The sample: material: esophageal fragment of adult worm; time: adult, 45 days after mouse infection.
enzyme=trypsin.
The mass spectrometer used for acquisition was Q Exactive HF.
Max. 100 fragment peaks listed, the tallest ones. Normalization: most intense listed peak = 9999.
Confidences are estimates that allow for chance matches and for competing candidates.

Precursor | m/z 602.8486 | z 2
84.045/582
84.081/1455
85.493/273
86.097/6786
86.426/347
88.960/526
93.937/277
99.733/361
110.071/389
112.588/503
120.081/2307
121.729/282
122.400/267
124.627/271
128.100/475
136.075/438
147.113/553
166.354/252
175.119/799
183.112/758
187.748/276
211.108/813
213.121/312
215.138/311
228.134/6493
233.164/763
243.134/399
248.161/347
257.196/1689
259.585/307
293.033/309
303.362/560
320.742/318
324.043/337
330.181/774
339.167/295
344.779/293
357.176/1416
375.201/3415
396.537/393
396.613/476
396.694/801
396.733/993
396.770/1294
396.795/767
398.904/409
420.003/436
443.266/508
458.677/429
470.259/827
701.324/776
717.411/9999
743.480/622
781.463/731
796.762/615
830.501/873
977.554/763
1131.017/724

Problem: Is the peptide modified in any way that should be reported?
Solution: None to report.

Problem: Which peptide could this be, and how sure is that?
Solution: LNFIPSTALTK
Confidence: confident

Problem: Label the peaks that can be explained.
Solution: 84.081 imm(K-NH3), 86.097 imm(L/I), 120.081 imm(F), 147.113 y1, 211.108 b2-NH3, 215.138 internal LT, 228.134 b2, 248.161 y2, 357.176 internal PSTA, 375.201 b3, 470.259 internal PSTAL, 717.411 y7, 830.501 y8, 977.554 y9

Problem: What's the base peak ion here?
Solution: Ion: y7. m/z: 717.411. Corresponds to the last 7 residues (PSTALTK), charge 1+.